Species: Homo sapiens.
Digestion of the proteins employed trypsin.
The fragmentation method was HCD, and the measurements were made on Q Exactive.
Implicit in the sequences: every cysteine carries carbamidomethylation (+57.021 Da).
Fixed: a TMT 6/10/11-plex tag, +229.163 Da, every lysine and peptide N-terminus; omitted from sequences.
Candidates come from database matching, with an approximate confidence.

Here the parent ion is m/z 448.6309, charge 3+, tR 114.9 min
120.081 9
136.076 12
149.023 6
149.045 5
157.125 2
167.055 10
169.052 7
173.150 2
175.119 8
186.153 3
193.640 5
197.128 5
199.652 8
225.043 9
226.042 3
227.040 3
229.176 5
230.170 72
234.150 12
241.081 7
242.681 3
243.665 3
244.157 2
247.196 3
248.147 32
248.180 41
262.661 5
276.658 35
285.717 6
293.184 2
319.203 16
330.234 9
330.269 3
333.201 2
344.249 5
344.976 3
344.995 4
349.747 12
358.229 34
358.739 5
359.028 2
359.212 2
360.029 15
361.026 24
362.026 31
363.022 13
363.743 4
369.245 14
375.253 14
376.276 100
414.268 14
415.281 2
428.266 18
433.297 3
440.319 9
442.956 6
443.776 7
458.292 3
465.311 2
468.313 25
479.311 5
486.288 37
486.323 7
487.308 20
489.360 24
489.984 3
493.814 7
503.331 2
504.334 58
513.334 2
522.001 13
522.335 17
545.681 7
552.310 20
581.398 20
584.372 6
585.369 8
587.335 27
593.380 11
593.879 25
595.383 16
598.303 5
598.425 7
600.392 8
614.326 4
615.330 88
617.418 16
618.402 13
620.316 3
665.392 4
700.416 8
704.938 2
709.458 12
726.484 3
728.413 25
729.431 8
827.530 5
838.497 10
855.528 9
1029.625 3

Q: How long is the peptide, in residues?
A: 7 residues in total.

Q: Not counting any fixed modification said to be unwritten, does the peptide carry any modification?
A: No reportable modification.

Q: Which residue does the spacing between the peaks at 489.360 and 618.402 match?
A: The gap amounts to 129.042; the matching residue is glutamate (E) at residue mass 129.043.

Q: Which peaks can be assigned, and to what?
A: 376.276 is y1 | 489.360 is y2 | 618.402 is y3 | 193.640 is b1²⁺ | 598.425 is b3 | 726.484 is b4 | 363.743 is b4²⁺ | 855.528 is b5 | 428.266 is b5²⁺ | 600.392 is y3-H2O | 729.431 is y4-NH3 | 468.313 is b2-NH3 | 581.398 is b3-NH3 | 709.458 is b4-NH3 | 838.497 is b5-NH3 | 827.530 is a5 | 442.956 is p-NH3³⁺ | 230.170 is whole tag

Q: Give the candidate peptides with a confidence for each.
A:
- RVLQELK: 90%

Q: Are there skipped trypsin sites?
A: 1, located after R1.

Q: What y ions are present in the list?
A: y1, y2 and y3.